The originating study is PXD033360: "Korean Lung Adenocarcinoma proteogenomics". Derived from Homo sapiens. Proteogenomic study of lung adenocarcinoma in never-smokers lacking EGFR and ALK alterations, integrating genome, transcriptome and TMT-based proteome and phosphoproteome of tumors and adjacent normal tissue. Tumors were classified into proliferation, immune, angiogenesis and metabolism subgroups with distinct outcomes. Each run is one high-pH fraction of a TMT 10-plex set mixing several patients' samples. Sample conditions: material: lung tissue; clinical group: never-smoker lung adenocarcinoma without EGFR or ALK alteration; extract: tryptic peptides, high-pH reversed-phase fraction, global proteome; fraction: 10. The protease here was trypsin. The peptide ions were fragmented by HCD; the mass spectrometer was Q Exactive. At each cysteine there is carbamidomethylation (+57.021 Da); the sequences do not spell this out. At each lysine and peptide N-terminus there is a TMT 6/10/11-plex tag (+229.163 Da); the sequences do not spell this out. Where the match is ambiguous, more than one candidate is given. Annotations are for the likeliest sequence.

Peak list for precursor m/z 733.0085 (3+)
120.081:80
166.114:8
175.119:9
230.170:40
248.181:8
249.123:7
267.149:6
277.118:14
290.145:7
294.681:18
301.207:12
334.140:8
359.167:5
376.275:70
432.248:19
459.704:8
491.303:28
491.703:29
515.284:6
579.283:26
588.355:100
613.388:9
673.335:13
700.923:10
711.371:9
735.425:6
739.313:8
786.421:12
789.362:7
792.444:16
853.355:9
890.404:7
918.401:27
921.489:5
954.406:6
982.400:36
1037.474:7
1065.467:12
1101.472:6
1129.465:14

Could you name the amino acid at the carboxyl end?
K (lysine).

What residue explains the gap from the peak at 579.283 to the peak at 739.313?
A residue mass of 160.031, that of cysteine (C) with carbamidomethylation, matches the observed gap of 160.030.

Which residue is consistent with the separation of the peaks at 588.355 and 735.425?
Observed 147.070, residue mass 147.068, matched to phenylalanine (F).

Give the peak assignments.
{"y1 +K": 376.28, "y2 +D": 491.30, "y3 +P": 588.36, "y3++": 294.68, "y4 +F": 735.43, "y5 +G": 792.44, "y6 +E": 921.49, "b1 +A": 301.21, "b2 +M": 432.25, "b3 +M[Oxidation]": 579.28, "b4 +C": 739.31, "b5 +N": 853.36, "b6 +E": 982.40, "b7 +F": 1129.47, "b3-CH4SO": 515.28, "b5-CH4SO": 789.36, "b6-CH4SO": 918.40, "b7-CH4SO": 1065.47, "a6": 954.41, "a7": 1101.47, "internal EF-CO": 249.12, "internal EF": 277.12, "internal FEG": 334.14, "imm. F": 120.08, "whole tag": 230.17}

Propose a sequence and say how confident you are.
AMM[Oxidation]CNEFFEGFPDK, very strong